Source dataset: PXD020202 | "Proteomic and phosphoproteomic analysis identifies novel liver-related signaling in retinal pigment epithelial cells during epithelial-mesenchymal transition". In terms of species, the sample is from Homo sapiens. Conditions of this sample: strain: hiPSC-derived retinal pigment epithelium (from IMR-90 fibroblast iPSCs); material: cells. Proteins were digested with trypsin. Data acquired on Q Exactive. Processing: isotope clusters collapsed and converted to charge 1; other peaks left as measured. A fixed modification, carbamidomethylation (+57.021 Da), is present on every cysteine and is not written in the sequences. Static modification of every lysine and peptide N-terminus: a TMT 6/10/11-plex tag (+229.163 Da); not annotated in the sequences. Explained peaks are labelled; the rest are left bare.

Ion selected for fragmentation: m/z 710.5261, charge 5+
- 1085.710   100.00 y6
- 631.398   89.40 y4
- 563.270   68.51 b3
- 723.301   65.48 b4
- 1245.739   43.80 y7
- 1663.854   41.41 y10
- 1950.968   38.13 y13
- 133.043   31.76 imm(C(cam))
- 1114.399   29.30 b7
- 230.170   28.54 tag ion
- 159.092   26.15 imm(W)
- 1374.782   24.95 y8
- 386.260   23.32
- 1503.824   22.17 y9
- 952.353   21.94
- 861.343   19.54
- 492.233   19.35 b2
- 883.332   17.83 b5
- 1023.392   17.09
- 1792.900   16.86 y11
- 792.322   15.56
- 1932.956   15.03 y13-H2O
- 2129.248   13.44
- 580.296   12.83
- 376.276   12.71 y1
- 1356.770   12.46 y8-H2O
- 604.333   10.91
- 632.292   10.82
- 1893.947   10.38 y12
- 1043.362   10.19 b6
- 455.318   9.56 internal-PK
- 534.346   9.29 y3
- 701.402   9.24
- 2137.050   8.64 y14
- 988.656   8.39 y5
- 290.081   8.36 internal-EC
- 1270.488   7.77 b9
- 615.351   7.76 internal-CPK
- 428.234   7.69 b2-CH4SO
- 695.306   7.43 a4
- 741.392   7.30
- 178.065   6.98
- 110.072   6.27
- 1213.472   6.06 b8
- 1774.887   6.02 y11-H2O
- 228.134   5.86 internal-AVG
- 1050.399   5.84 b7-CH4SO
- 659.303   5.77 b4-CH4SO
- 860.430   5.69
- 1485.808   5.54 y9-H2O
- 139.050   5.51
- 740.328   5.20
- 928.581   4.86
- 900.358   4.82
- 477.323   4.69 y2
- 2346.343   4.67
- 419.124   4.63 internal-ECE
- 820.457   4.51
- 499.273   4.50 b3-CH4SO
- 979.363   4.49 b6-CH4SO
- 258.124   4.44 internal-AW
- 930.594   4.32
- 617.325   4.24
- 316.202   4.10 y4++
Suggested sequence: M[Oxidation]DACCCAVGAAWGTECEECPKPGTK
Conf.: 99%
Calculated monoisotopic mass: 3547.5941 Da; Explained intensity: 80%; Bonds covered: 22 of 24; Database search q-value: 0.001; Neutral mass: 3547.594 Da